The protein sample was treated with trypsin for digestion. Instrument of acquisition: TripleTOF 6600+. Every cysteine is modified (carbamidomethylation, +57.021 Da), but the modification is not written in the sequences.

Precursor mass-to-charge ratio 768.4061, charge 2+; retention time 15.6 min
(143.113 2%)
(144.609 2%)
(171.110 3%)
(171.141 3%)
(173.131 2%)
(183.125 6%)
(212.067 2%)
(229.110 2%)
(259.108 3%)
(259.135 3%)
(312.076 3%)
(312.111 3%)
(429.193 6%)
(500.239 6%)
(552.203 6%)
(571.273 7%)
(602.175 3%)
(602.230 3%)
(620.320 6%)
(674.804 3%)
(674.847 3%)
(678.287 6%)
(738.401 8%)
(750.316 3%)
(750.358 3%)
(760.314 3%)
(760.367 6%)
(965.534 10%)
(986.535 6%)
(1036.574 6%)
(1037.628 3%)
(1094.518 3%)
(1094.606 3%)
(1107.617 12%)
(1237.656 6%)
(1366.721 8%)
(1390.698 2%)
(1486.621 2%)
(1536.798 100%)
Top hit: AVEEAANISASFAKK [strong]
Chemical formula: C67H110N18O23 | Calculated monoisotopic mass: 1534.7991 Da | Precursor mass error: -1.0 ppm | Matched intensity: 23% | Cleavages seen: 5 of 14 | Measured neutral mass: 1534.798 Da | Stretches of unproven order: A1-V2, N7-I8, S9-K15
Marked peaks: 171.110 -> b2 | 429.193 -> b4 | 500.239 -> b5 | 571.273 -> b6 | 674.847 -> y13-NH3++ | 738.401 -> y7 | 965.534 -> y9 | 1036.574 -> y10 | 1107.617 -> y11